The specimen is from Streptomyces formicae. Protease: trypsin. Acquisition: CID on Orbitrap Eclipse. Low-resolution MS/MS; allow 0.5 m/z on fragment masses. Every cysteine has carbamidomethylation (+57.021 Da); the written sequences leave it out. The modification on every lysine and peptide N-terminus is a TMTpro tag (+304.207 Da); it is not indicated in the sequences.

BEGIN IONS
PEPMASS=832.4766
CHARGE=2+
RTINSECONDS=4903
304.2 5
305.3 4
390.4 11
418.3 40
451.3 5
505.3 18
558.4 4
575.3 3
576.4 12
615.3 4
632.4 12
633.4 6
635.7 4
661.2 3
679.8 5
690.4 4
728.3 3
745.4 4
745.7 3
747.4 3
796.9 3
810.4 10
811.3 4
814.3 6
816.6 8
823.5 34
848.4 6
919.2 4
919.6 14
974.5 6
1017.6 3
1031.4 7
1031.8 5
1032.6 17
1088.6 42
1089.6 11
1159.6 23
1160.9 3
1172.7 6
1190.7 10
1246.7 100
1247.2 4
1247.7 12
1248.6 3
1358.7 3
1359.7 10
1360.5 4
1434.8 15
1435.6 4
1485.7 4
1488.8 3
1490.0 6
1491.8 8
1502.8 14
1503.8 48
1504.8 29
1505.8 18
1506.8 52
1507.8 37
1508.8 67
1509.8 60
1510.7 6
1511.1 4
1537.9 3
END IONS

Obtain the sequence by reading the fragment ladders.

The precursor at m/z 832.4766, charge 2+, has a neutral mass of 1662.939 Da.

y series from the C-terminal end, starting value H2O + H+ (19.018):
y? 575.3: +556.3 = a gap of unknown composition
y? 632.4: +57.1 = G
y? 745.4: +113.0 = L/I
y? 816.6: +71.2 = A
y? 974.5: +157.9 = a gap consistent with A + S, or G + T
y? 1031.4: +56.9 = G
y? 1088.6: +57.2 = G
y? 1159.6: +71.0 = A
y? 1246.7: +87.1 = S
What remains between the final y ion and the whole peptide (MH+)? 417.2 = L/I with the terminal +304.21

Reading the b ions from the N-terminus, with a proton (1.007) as the start:
b1 418.3: +417.3 = L/I with the terminal +304.21
b2 505.3: +87.0 = S
b3 576.4: +71.1 = A
b4 633.4: +57.0 = G
b5 690.4: +57.0 = G
b6 747.4: +57.0 = G
b7 848.4: +101.0 = T
b8 919.6: +71.2 = A
b9 1032.6: +113.0 = L/I
b11 1190.7: +158.1 = a gap consistent with A + S, or G + T
b13 1490.0: +299.3 = a gap consistent with L/I + W
Last b -> MH+ - H2O (whole peptide): 155.9 = R

The complement of y 575.3 lies 101.0 from b 1190.7: T

Together the steps give LSAGGGTALGT<299.3>R, with each open stretch written as its mass. L stands for leucine or isoleucine, which have the same mass.

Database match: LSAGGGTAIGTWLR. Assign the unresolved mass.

WL weighs 299.163, for the gap of 299.3.
Whole peptide: calculated 1662.938 Da, measured 1662.939.

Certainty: high
Peak identities: y4 575.3; y5 632.4; y6 745.4; y7 816.6; y9 974.5; y10 1031.4; y11 1088.6; y12 1159.6; y13 1246.7; b1 418.3; b2 505.3; b3 576.4; b4 633.4; b5 690.4; b6 747.4; b7 848.4; b8 919.6; b9 1032.6; b11 1190.7; b13 1490.0; b11-H2O 1172.7; b12-H2O 1358.7; b12-NH3 1359.7; a1 390.4; p-H2O²⁺ 823.5; b12-NH3 isotope 1360.5